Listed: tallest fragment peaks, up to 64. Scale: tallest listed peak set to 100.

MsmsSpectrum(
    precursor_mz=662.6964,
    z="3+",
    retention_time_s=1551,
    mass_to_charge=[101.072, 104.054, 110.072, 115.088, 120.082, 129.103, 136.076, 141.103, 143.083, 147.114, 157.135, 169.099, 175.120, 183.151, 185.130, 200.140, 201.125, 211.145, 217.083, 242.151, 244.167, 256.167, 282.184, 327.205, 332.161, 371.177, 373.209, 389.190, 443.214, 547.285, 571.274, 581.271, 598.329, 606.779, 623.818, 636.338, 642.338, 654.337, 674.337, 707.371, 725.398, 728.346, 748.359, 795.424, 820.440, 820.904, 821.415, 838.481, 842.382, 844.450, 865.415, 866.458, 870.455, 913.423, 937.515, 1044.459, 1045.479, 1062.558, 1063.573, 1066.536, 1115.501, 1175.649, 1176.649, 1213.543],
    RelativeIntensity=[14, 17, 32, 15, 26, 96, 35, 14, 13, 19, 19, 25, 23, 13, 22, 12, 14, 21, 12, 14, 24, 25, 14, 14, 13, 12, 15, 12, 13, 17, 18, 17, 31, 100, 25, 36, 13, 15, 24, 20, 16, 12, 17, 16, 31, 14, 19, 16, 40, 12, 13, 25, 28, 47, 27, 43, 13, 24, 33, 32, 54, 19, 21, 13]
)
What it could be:
- AALAAGADGLIVEVHPQPEK, strong, 90%
Molecular formula: C88H144N24O28; Backbone bonds with an ion: 8 of 19; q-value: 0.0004; Source protein: 3-deoxy-8-phosphooctulonate synthase/3-deoxy-7-phosphoheptulonate synthase (DEACI_2591, A0A8S0WZM3); Order not fixed by the main ion series: A5-L10, V12-H15, P16-Q17, P18-E19
Peak labels:
- y1, 147.11
- y3, 373.21
- y5, 598.33
- y9, 1062.56
- y10, 1175.65
- b2, 143.08
- b3, 256.17
- b4, 327.21
- y1-H2O, 129.10
- a2, 115.09
- immonium Q, 101.07
- immonium H, 110.07
- y10 13C, 1176.65
Probably co-isolated: IPAMANFGEGYR (2+), giving y1 175.12, b2 211.15, b3 282.18, y5 581.27, y6 728.35, y7 842.38, y8 913.42, y9 1044.46, y10 1115.50

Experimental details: The specimen is from Acididesulfobacillus acetoxydans. Sample details: strain: DSM 29876; material: cells; medium: anoxic basal medium with glycerol and yeast extract; time: mid-exponential phase; treatment: sulfate as electron acceptor (20 mM sulfate). The proteins were cleaved with trypsin. Instrument = Orbitrap Exploris 480; fragmentation = HCD.